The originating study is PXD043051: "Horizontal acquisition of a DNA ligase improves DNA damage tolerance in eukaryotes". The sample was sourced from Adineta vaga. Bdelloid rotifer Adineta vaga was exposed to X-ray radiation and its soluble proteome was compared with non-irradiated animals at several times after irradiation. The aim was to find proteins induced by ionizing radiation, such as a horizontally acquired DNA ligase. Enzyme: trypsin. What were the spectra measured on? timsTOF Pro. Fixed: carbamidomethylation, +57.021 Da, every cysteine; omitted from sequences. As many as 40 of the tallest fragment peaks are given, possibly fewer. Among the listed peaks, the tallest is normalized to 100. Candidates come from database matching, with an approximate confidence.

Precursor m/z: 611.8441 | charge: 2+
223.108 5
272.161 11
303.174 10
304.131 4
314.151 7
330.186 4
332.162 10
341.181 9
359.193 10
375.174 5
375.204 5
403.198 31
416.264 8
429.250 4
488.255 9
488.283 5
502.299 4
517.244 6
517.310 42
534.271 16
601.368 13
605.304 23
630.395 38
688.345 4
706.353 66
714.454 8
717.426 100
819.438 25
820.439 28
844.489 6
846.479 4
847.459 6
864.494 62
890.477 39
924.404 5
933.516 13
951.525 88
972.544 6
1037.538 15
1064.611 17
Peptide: SALSFSLTLQR (99%)
Mods: none; Precursor mass error: +1.6 ppm; Intensity explained: 55%; Cleavages seen: 8 of 10; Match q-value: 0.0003; Precursor neutral mass: 1221.674 Da; Residues whose order the peaks leave open: S1-A2, Q10-R11
Interpreted peaks: 717.426 [y6], 951.525 [y8], 864.494 [y7], 517.310 [y4], 630.395 [y5], 1064.611 [y9], 933.516 [y8-H2O], 272.161 [b3], 359.193 [b4], 303.174 [y2], 488.255 [b5-H2O], 341.181 [b4-H2O], 416.264 [y3], 846.479 [y7-H2O]